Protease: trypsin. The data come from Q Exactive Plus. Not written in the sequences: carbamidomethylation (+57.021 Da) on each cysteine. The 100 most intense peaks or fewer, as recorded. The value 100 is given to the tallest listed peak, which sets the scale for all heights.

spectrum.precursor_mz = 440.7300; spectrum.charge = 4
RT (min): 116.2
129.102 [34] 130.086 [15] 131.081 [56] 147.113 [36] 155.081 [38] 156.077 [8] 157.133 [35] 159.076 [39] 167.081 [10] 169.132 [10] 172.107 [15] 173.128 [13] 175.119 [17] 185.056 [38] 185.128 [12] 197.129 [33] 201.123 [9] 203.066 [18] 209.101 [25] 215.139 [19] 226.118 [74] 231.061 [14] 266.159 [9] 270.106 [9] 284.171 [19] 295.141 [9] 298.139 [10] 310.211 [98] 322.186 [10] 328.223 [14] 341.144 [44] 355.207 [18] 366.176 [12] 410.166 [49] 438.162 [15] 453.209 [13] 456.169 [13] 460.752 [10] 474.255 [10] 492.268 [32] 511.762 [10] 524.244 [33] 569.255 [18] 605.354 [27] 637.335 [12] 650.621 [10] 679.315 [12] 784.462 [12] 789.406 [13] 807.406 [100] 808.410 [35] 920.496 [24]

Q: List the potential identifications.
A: DDLPGALSALSDLHAHK 99%

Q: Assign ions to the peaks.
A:
y1-H2O: 129.10
y1-NH3: 130.09
y1: 147.11
a2: 203.07
PGA internal: 226.12
b2: 231.06
y2-H2O: 266.16
y2: 284.17
LHA internal: 322.19
y3: 355.21
DLH internal: 366.18
SDLH internal: 453.21
y8²⁺: 460.75
y4-H2O: 474.26
y4: 492.27
b6: 569.26
y5: 605.35
y7-H2O: 789.41
y7: 807.41
y7+i: 808.41
y8: 920.50

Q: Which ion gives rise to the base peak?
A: Peak m/z 807.406 -> y7: the last 7 residues (SDLHAHK), charge 1+.